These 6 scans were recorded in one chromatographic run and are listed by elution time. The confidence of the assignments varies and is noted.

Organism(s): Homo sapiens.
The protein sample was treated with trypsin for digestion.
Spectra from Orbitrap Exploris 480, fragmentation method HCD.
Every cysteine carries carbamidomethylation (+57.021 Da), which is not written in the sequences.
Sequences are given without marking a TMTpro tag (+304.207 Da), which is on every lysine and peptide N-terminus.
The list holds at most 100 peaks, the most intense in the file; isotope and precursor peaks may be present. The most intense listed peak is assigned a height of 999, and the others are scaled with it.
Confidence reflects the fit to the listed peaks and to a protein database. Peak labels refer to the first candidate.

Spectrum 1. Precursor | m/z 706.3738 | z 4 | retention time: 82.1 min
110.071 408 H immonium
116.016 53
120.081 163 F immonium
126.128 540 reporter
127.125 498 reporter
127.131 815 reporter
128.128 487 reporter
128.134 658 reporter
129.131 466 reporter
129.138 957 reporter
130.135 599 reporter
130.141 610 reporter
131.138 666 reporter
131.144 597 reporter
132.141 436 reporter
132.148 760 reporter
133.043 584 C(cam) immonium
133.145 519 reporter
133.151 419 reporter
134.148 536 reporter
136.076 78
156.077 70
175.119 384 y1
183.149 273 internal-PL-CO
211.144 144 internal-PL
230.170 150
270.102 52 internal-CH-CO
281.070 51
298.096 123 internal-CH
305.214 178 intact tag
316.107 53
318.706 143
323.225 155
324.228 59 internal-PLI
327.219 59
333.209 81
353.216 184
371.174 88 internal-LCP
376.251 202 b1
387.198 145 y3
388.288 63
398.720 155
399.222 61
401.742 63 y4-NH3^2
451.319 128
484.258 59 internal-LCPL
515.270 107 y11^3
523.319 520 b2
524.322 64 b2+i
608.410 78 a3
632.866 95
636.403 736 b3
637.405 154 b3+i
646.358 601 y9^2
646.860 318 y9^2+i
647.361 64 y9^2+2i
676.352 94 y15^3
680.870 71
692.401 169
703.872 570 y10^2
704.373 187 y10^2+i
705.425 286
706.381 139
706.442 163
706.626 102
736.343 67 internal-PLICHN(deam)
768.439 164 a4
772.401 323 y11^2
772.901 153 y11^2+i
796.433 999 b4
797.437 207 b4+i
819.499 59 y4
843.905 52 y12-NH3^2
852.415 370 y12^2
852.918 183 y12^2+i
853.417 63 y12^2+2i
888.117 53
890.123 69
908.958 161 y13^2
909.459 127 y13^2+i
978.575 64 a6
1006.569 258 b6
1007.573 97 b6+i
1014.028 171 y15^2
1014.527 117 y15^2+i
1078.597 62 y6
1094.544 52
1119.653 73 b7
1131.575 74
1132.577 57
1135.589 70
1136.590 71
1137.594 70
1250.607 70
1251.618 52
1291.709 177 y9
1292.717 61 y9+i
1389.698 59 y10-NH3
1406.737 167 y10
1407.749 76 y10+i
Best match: AFLCPLICHN(deam)GGVCVKPDR
ID confidence: near certain, 99%
Monoisotopic mass: 2821.4687 Da | Organism: Homo sapiens

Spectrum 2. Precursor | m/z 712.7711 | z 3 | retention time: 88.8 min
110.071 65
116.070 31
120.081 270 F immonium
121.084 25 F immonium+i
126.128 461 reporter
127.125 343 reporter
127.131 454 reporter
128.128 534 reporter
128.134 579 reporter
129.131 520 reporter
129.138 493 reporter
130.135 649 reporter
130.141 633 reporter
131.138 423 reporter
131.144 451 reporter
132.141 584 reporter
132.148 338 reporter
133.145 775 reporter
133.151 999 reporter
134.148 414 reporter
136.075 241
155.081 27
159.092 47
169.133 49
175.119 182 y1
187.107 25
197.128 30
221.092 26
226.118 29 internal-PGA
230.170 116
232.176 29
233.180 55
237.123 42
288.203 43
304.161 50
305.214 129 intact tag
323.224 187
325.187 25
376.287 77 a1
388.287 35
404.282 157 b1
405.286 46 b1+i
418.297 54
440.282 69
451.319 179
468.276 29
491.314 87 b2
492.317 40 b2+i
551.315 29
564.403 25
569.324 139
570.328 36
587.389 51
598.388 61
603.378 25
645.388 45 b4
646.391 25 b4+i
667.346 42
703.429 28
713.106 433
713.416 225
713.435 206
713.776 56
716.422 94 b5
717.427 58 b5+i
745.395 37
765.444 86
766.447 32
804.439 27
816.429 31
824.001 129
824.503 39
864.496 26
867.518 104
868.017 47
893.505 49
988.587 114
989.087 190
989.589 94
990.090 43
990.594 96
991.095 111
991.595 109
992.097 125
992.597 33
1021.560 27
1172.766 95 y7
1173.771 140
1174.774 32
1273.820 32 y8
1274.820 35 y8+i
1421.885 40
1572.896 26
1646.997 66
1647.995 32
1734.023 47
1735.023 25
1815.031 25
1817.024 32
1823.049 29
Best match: VSPGAFTPLVKLE(me)R
ID confidence: likely, 75%

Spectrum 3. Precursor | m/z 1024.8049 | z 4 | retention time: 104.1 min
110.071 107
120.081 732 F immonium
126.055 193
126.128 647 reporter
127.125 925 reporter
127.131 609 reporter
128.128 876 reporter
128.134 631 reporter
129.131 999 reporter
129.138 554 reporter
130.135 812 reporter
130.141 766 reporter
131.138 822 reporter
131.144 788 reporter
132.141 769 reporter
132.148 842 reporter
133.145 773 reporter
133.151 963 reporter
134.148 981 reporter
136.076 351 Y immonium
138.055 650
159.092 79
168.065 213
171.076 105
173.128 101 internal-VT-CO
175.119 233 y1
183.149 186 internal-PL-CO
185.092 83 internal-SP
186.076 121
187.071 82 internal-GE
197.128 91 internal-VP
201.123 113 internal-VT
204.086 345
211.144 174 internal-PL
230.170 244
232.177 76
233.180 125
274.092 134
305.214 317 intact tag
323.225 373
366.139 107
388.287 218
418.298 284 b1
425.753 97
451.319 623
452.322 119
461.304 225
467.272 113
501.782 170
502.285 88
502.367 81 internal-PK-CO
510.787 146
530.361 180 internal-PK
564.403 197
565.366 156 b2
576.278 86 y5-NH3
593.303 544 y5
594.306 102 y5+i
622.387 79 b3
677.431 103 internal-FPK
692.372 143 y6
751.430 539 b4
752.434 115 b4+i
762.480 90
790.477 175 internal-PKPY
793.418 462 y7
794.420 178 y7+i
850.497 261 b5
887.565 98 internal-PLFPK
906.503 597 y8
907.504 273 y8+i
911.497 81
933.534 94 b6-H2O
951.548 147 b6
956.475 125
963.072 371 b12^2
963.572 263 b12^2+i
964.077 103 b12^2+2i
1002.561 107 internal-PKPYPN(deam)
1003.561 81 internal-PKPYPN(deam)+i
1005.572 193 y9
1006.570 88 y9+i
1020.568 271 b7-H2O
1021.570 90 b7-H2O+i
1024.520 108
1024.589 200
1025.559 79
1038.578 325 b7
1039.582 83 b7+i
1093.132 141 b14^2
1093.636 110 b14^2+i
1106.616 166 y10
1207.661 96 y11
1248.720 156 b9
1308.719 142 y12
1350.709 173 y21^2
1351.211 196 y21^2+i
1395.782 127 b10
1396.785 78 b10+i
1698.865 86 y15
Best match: LFGEVTSPLFPKPYPN(deam)NFETTTVITVPTGYR picked at isotope +1
ID confidence: likely, 75%
Runners-up: LFGEVTSPLFPKPYPNN(deam)FETTTVITVPTGYR picked at isotope +1 [long shot, 15%]
Organism: Homo sapiens

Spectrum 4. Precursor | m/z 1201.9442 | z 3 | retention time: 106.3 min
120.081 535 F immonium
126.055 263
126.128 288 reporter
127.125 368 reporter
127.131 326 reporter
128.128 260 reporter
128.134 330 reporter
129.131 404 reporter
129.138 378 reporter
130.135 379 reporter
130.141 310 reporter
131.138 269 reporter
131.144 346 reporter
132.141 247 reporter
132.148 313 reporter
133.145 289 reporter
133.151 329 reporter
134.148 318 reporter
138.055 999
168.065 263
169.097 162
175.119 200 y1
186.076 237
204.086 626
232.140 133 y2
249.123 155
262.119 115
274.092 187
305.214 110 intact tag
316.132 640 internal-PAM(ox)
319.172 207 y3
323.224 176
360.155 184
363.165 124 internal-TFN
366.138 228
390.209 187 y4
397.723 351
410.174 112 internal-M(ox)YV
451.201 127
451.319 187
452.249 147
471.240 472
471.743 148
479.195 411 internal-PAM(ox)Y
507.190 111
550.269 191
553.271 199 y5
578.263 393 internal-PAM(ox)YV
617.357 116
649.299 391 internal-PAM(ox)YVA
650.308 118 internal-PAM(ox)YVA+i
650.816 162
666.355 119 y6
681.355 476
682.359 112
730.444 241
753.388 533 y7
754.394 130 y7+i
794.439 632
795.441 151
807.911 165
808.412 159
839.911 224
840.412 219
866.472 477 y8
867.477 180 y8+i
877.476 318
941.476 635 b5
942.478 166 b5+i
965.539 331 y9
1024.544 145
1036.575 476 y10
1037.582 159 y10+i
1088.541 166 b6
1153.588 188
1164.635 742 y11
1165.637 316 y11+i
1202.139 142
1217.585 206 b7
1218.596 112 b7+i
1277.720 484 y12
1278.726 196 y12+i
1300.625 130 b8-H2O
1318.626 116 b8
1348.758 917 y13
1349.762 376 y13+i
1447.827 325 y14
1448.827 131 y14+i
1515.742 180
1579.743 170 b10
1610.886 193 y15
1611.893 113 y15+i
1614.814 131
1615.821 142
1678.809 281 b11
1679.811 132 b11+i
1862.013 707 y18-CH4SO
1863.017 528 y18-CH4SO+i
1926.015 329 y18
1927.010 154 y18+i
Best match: MTQIM(diox)FETFNVPAM(ox)YVAIQAVLSLYASGR
ID confidence: toss-up, 40%
Runners-up: M(diox)TQIMFETFNVPAM(ox)YVAIQAVLSLYASGR [long shot, 35%]; M(diox)TQIMFETFNVP(ox)AMYVAIQAVLSLYASGR [long shot, 10%]
Localization is not certain.

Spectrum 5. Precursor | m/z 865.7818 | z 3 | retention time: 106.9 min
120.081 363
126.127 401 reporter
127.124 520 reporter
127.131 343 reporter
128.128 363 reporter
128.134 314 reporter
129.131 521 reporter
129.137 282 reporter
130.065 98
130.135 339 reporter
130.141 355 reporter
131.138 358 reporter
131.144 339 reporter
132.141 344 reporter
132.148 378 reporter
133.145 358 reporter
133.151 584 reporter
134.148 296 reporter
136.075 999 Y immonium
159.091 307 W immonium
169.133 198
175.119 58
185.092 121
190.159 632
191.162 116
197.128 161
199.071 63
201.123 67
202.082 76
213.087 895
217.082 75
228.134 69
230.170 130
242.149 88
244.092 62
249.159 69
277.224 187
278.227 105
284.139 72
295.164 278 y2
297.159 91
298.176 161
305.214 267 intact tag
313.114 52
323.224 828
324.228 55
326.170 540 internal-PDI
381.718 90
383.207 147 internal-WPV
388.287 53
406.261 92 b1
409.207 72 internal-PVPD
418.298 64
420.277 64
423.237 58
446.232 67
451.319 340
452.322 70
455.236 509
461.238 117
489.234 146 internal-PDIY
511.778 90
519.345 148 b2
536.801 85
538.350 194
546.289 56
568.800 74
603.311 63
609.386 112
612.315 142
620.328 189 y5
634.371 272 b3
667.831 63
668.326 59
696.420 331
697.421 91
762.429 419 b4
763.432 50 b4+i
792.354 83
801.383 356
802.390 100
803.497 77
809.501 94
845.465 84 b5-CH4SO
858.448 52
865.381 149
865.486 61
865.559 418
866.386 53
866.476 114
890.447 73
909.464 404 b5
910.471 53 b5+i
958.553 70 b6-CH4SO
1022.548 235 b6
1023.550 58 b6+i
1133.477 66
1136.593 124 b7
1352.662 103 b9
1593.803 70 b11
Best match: TIDQM(ox)LNSELQWPVPDIYL
ID confidence: near certain, 99%
Monoisotopic mass: 2594.3263 Da | Organism: Homo sapiens | Specificity: one end was not made by the enzyme

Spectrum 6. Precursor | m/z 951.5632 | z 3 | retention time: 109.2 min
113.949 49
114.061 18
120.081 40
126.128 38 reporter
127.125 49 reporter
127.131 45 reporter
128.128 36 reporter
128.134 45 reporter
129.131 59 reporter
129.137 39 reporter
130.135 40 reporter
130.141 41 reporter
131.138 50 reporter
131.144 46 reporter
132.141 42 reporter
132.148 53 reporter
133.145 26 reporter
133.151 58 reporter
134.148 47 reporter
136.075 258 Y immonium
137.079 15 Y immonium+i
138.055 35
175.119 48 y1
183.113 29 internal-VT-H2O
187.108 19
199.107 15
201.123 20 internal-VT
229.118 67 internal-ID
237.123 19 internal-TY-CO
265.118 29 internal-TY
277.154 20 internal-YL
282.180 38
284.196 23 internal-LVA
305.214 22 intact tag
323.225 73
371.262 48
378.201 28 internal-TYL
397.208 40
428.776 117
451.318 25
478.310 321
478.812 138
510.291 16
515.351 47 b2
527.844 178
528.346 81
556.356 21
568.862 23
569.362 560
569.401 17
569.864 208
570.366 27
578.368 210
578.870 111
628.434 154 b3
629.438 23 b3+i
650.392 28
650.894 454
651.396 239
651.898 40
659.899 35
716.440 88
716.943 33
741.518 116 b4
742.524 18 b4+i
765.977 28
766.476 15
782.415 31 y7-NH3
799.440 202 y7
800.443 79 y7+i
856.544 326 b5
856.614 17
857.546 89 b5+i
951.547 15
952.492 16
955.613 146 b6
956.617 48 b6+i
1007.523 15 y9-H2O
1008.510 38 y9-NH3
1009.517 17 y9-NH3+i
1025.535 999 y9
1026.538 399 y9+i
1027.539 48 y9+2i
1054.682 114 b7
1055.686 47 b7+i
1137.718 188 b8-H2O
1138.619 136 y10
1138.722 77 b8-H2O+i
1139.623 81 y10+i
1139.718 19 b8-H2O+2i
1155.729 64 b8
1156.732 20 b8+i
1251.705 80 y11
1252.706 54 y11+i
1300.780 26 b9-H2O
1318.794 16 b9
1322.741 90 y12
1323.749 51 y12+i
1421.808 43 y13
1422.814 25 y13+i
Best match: PLLIDVVTYLVALIPEPSAQQLR
ID confidence: near certain, 99%
Monoisotopic mass: 2851.6748 Da | Organism: Homo sapiens | Specificity: one end was not made by the enzyme